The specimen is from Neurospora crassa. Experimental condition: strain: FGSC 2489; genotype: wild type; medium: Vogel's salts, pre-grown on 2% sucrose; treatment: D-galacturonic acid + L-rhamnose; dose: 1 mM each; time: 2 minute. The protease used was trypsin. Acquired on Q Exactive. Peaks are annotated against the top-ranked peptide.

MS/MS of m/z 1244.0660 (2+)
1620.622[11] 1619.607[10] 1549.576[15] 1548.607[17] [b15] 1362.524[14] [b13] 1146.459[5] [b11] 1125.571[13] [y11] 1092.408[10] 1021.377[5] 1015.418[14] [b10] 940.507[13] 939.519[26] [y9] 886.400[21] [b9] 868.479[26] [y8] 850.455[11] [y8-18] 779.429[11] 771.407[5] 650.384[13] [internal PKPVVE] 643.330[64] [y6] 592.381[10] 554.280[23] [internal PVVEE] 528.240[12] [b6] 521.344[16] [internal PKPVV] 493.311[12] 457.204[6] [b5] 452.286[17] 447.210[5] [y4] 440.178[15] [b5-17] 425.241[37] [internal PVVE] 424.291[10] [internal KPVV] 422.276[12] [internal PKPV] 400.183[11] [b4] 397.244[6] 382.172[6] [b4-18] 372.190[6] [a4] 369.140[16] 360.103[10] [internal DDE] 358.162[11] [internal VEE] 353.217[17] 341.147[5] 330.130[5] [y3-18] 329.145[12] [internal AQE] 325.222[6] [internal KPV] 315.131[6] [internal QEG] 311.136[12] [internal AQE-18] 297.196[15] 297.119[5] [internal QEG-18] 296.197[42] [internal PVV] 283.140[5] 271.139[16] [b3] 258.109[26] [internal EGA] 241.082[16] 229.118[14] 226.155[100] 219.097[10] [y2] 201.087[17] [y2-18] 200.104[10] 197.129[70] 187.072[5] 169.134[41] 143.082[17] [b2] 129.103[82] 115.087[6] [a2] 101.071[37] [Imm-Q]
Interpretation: AAQEGAKDDEMTDADAPKPVVEEA
Probability: 99%
Modifications: none | Elemental formula: C102H163N27O43S | Precursor error: +2.2 ppm | Matched intensity: 54% | Bond coverage: 14 of 23 | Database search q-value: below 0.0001 | Species: Neurospora crassa | Neutral mass: 2486.117 Da | Order not shown by the fragments: K7-D9, T12-D13, A14-D15, P17-K18, P19-V20, V21-E22, E23-A24